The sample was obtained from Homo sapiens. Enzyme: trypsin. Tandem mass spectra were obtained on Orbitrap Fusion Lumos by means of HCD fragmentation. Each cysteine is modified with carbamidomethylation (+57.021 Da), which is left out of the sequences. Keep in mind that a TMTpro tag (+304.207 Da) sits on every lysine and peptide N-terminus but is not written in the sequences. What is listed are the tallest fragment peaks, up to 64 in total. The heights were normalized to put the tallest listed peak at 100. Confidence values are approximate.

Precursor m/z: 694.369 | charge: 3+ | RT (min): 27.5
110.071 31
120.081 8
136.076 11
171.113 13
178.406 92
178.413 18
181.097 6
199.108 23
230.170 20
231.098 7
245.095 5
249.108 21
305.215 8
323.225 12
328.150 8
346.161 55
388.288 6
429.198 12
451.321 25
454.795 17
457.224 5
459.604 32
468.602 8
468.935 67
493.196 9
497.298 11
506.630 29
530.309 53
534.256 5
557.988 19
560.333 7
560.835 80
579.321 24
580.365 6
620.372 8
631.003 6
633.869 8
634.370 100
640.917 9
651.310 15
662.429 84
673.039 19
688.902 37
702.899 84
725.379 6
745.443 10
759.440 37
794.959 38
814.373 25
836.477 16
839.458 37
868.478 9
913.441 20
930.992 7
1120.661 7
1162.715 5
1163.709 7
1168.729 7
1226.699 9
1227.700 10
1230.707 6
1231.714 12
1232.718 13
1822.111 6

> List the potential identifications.
GNKPDFHLAM(ox)PTE (prob. 99%)

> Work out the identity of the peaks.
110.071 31 immonium H
120.081 8 immonium F
136.076 11 ?
171.113 13 ?
178.406 92 ?
178.413 18 ?
181.097 6 ?
199.108 23 ?
230.170 20 ?
231.098 7 y2-H2O
245.095 5 ?
249.108 21 y2
305.215 8 cleaved tag
323.225 12 ?
328.150 8 y3-H2O
346.161 55 y3
388.288 6 ?
429.198 12 y4-CH4SO
451.321 25 ?
454.795 17 b3++
457.224 5 ?
459.604 32 ?
468.602 8 ?
468.935 67 ?
493.196 9 y4
497.298 11 ?
506.630 29 ?
530.309 53 ?
534.256 5 ?
557.988 19 ?
560.333 7 ?
560.835 80 b5++
579.321 24 ?
580.365 6 ?
620.372 8 ?
631.003 6 ?
633.869 8 ?
634.370 100 b6++
640.917 9 ?
651.310 15 ?
662.429 84 ?
673.039 19 precursor-CH4SO+++
688.902 37 ?
702.899 84 b7++
725.379 6 ?
745.443 10 ?
759.440 37 b8++
794.959 38 b9++
814.373 25 y7
836.477 16 ?
839.458 37 ?
868.478 9 b10++
913.441 20 ?
930.992 7 ?
1120.661 7 b5
1162.715 5 ?
1163.709 7 ?
1168.729 7 ?
1226.699 9 ?
1227.700 10 ?
1230.707 6 ?
1231.714 12 ?
1232.718 13 ?
1822.111 6 ?

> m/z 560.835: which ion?
The annotation at m/z 560.835 is b5++, which stands for the first 5 residues (GNKPD), charge 2+.